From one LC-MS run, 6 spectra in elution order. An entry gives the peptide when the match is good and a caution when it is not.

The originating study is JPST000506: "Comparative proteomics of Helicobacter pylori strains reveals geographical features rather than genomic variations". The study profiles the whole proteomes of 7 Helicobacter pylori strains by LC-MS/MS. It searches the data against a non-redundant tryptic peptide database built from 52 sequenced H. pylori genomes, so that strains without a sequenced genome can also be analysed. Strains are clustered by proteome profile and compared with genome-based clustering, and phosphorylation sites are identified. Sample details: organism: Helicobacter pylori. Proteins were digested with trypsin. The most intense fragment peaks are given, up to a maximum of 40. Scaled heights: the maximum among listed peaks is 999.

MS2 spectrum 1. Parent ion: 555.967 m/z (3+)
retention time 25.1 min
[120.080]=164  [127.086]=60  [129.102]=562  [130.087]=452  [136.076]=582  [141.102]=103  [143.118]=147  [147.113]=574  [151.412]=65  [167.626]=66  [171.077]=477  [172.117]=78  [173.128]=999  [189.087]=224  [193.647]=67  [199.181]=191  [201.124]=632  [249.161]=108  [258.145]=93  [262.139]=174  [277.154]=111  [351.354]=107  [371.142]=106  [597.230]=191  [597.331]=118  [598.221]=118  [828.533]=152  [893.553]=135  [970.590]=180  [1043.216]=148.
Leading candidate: unknown

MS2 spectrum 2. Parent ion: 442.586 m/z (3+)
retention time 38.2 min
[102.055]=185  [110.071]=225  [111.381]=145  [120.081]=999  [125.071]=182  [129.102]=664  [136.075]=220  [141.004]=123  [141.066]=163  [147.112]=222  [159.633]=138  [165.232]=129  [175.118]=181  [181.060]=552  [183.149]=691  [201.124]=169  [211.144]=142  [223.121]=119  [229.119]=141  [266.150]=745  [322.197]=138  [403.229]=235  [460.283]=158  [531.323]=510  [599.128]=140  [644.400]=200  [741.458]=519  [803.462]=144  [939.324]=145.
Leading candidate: KQEAKPEVAPTK, 0.60
Ion assignments: 147.112 (y1), 229.119 (b4(2+)), 129.102 (y1-H2O), 120.081 (b2-H2O(2+)), 102.055 (imm E)

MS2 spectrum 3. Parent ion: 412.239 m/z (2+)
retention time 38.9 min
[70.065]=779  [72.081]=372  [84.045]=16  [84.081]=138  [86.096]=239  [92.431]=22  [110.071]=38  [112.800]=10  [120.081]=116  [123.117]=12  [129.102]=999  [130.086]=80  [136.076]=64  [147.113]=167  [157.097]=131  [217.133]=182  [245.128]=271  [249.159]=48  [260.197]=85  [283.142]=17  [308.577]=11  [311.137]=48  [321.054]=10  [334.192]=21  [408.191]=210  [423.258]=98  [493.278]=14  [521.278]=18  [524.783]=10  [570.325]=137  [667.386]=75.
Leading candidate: GVPFYLK, 0.45; else GVPFYIK, 0.45
Ion assignments for the first candidate: 147.113 (y1), 260.197 (y2), 423.258 (y3), 570.325 (y4), 667.386 (y5), 334.192 (y5(2+)), 157.097 (b2), 130.086 (y1-NH3), 129.102 (a2), 217.133 (internal PF-CO), 245.128 (internal PF), 283.142 (internal FY-CO), 311.137 (internal FY), 408.191 (internal PFY), 521.278 (internal PFYL), 70.065 (imm P), 72.081 (imm V), 84.081 (imm K-NH3), 86.096 (imm L/I), 120.081 (imm F), 136.076 (imm Y)

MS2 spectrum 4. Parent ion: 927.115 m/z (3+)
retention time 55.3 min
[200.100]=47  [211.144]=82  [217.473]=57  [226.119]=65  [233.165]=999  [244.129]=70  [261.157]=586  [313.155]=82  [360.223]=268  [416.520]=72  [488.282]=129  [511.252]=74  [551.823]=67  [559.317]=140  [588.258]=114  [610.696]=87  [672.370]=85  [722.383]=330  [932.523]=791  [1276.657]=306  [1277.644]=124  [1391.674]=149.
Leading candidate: none found

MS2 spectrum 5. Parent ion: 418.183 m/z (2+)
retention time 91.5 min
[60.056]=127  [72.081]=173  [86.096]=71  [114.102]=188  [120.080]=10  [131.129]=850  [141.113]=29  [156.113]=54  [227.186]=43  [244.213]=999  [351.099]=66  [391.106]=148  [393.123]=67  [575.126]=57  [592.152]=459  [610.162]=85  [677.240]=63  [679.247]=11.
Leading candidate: GWSNDEK, 0.60
Ion assignments: no assignments

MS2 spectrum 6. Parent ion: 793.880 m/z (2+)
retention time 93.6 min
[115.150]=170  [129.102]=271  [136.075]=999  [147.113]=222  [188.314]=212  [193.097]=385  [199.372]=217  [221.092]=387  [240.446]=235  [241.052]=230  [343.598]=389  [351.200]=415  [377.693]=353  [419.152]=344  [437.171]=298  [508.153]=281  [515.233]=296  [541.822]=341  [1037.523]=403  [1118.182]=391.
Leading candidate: GYDTIQANEMIGFK, 0.90
Ion assignments: 147.113 (y1), 351.200 (y3), 1037.523 (y9), 221.092 (b2), 437.171 (b4), 129.102 (y1-H2O), 419.152 (b4-H2O), 193.097 (a2), 136.075 (imm Y)